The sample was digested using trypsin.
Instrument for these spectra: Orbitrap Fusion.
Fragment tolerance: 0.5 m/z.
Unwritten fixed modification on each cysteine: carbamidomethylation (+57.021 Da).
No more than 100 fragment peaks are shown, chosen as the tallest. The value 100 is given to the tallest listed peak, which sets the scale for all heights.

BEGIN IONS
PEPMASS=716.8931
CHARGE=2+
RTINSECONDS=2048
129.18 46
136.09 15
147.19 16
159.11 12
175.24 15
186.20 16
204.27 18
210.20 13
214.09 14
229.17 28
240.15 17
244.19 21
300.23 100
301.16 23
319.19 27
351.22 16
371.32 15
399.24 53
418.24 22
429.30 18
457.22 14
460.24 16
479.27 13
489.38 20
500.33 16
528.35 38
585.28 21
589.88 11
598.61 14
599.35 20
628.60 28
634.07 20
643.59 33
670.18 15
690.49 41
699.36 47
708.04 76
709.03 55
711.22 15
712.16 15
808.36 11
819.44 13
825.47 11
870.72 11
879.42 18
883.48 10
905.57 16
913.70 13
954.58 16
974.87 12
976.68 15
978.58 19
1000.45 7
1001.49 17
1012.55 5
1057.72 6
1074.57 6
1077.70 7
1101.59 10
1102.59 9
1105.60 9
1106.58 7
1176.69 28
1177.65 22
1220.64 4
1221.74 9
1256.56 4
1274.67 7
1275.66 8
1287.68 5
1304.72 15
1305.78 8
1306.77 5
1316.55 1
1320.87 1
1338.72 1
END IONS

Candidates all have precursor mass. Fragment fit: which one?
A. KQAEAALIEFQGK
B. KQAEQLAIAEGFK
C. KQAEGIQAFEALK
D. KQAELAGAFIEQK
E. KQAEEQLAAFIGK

Selected: A, KQAEAALIEFQGK.

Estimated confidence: 0.99
Annotation:
m/z 300.23: a3
m/z 708.04: p-H2O++
m/z 129.18: y1-H2O
m/z 528.35: b5
m/z 229.17: a2
m/z 1176.69: y11
m/z 1177.65: y11 iso1
m/z 599.35: b6
m/z 429.30: a4
m/z 204.27: y2
m/z 240.15: b2-NH3
m/z 905.57: y8
m/z 147.19: y1
m/z 186.20: y2-H2O
m/z 500.33: a5
m/z 954.58: b9
m/z 1304.72: y12
m/z 976.68: y9
m/z 457.22: b4
m/z 479.27: y4
m/z 825.47: b8
m/z 1101.59: b10
m/z 1102.59: b10 iso1
m/z 1105.60: y10
m/z 1305.78: y12 iso1
m/z 1106.58: y10 iso1
m/z 1287.68: y12-NH3